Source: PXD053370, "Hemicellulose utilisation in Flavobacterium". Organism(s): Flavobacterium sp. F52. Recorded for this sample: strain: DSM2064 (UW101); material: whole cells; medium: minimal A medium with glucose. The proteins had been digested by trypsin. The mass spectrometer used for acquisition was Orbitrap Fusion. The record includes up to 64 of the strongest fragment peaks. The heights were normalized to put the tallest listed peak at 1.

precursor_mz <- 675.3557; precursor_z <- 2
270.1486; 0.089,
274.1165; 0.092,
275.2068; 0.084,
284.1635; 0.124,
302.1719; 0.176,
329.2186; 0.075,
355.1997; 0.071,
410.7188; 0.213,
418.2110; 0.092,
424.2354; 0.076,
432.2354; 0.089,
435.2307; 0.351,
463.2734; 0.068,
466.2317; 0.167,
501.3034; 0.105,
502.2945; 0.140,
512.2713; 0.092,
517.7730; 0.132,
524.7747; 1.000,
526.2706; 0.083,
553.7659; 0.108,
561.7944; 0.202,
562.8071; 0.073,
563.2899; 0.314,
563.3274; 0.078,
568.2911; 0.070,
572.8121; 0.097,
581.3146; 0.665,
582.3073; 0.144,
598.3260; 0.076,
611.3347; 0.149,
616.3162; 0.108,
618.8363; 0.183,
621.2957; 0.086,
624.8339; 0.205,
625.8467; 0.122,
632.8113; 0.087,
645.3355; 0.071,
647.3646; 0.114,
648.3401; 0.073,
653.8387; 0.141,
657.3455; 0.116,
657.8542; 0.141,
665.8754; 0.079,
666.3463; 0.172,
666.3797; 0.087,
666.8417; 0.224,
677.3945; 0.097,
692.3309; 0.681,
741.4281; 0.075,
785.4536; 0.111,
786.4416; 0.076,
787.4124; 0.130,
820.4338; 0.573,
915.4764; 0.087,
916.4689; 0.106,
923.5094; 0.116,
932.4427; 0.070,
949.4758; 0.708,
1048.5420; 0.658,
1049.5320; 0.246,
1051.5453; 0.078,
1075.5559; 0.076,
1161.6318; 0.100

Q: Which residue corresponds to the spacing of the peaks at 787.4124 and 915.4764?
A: gap=128.0640; residue=glutamine (Q); residue mass=128.0586

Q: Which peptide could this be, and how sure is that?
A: TSIVEKEQYPR (0.99)

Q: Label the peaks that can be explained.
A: 524.7747 y8^2, 949.4758 y7, 692.3309 y5, 581.3146 y9^2, 1048.5420 y8, 820.4338 y6, 435.2307 y3, 563.2899 y4, 666.8417 precursor-17^2, 410.7188 y6^2, 624.8339 y10^2, 302.1719 b3, 666.3463 precursor-18^2, 466.2317 y7-18^2, 787.4124 b7, 284.1635 b3-18, 616.3162 y10-17^2, 1161.6318 y9, 572.8121 y9-17^2, 418.2110 y3-17, 512.2713 b5-18, 915.4764 b8, 932.4427 y7-17